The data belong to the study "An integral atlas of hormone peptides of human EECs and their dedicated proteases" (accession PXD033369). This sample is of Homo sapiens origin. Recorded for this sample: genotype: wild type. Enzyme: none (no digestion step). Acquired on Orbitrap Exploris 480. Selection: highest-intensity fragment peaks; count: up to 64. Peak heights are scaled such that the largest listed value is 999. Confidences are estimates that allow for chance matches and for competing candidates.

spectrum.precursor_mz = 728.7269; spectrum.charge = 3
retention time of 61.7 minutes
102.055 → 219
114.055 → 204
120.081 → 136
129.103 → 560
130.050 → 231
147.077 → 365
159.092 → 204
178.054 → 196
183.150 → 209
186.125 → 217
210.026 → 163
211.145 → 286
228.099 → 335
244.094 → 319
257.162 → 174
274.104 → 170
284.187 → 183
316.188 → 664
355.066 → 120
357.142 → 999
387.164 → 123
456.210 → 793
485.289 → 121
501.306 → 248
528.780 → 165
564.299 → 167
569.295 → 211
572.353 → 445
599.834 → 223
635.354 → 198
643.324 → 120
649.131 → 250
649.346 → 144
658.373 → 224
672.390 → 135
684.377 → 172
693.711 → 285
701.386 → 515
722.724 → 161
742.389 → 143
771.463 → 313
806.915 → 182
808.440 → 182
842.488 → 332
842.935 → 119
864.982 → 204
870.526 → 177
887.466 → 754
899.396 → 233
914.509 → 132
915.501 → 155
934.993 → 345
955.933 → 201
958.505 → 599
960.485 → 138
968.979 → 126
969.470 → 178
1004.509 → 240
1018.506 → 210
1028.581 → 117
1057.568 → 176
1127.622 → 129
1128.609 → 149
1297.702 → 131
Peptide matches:
* (ac)-ANEVIKC(cam)KAAVAWEAGKPLS: secure
Theoretical neutral mass: 2183.1409 Da
Matched intensity: 57%
Organism: Homo sapiens
Stretches of unproven order: K6-A9, G16-K17, P18-S20
Peaks accounted for:
102.055 → 219 "Imm-E"
114.055 → 204 "b1"
120.081 → 136 "unassigned"
129.103 → 560 "unassigned"
130.050 → 231 "unassigned"
147.077 → 365 "unassigned"
159.092 → 204 "Imm-W"
178.054 → 196 "unassigned"
183.150 → 209 "PL-CO internal"
186.125 → 217 "GK internal"
210.026 → 163 "unassigned"
211.145 → 286 "PL internal"
228.099 → 335 "b2"
244.094 → 319 "NE internal"
257.162 → 174 "AGK internal"
274.104 → 170 "unassigned"
284.187 → 183 "unassigned"
316.188 → 664 "y3"
355.066 → 120 "unassigned"
357.142 → 999 "b3"
387.164 → 123 "unassigned"
456.210 → 793 "b4"
485.289 → 121 "unassigned"
501.306 → 248 "y5"
528.780 → 165 "b9^2"
564.299 → 167 "b10^2"
569.295 → 211 "b5"
572.353 → 445 "unassigned"
599.834 → 223 "unassigned"
635.354 → 198 "unassigned"
643.324 → 120 "unassigned"
649.131 → 250 "unassigned"
649.346 → 144 "b12^2"
658.373 → 224 "unassigned"
672.390 → 135 "unassigned"
684.377 → 172 "unassigned"
693.711 → 285 "unassigned"
701.386 → 515 "y7"
722.724 → 161 "parent-H2O^3"
742.389 → 143 "b13^2"
771.463 → 313 "unassigned"
806.915 → 182 "b14^2"
808.440 → 182 "y15^2"
842.488 → 332 "unassigned"
842.935 → 119 "unassigned"
864.982 → 204 "y16^2"
870.526 → 177 "unassigned"
887.466 → 754 "y8"
899.396 → 233 "unassigned"
914.509 → 132 "y17^2"
915.501 → 155 "unassigned"
934.993 → 345 "b17^2"
955.933 → 201 "unassigned"
958.505 → 599 "y9"
960.485 → 138 "unassigned"
968.979 → 126 "unassigned"
969.470 → 178 "unassigned"
1004.509 → 240 "unassigned"
1018.506 → 210 "unassigned"
1028.581 → 117 "unassigned"
1057.568 → 176 "y10"
1127.622 → 129 "unassigned"
1128.609 → 149 "y11"
1297.702 → 131 "b12"